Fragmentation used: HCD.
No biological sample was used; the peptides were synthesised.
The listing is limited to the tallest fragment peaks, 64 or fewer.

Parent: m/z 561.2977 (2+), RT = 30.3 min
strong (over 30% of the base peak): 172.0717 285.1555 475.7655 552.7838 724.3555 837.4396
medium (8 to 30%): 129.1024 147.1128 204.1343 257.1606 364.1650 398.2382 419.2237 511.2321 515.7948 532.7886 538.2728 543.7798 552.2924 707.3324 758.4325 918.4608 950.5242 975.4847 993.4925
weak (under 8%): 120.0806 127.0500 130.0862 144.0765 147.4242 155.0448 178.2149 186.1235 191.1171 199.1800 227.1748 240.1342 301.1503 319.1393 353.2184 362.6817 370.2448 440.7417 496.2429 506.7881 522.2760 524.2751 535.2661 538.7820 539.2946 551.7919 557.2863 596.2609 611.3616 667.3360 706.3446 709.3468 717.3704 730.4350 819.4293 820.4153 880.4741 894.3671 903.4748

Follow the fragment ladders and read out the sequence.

The 2+ precursor ion, m/z 561.2977, has neutral mass 1120.581 Da.

y series, C-terminal residue first, counted from water plus a proton (19.018):
y1 147.1128: +128.0950 = K
y2 204.1343: +57.0215 = G
y3 364.1650: +160.0307 = C(+57.02)
y4 511.2321: +147.0671 = F
y5 667.3360: +156.1039 = R
y6 724.3555: +57.0195 = G
y7 837.4396: +113.0841 = L/I
y8 950.5242: +113.0846 = L/I
Mass difference, last y ion to MH+: 171.06 = perhaps G + N (order unknown)

Reading the b ions from the N-terminus, with a proton (1.007) as the start:
b2 172.0717: +171.0644 = perhaps G + N (order unknown)
b3 285.1555: +113.0838 = L/I
b4 398.2382: +113.0827 = L/I
b6 611.3616: +213.1234 = perhaps G + R, or N + V (order unknown)
b7 758.4325: +147.0709 = F
b8 918.4608: +160.0283 = C(+57.02)
b9 975.4847: +57.0239 = G
The whole peptide (MH+ - H2O) lies 128.09 above the last b ion, matching K

Partial sequence: {171.0644}LLGRFC[Carbamidomethyl]GK. Any L could be I.

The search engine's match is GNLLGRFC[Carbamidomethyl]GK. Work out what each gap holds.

The gap of 171.0644 is GN, calculated 171.064.
The peptide's calculated mass is 1120.581 Da.

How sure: 99%
Assigned peaks:
120.0806,immonium F
129.1024,y1-H2O
130.0862,y1-NH3
144.0765,a2
147.1128,y1
155.0448,b2-NH3
172.0717,b2
186.1235,y2-H2O
199.1800,internal LL-CO
204.1343,y2
227.1748,internal LL
257.1606,a3
285.1555,b3
362.6817,y6^2+
364.1650,y3
370.2448,a4
398.2382,b4
419.2237,y7^2+
475.7655,y8^2+
511.2321,y4
524.2751,y9-NH3^2+
532.7886,y9^2+
552.2924,parent-H2O^2+
552.7838,parent-NH3^2+
611.3616,b6
667.3360,y5
707.3324,y6-NH3
724.3555,y6
730.4350,a7
758.4325,b7
820.4153,y7-NH3
837.4396,y7
918.4608,b8
950.5242,y8
975.4847,b9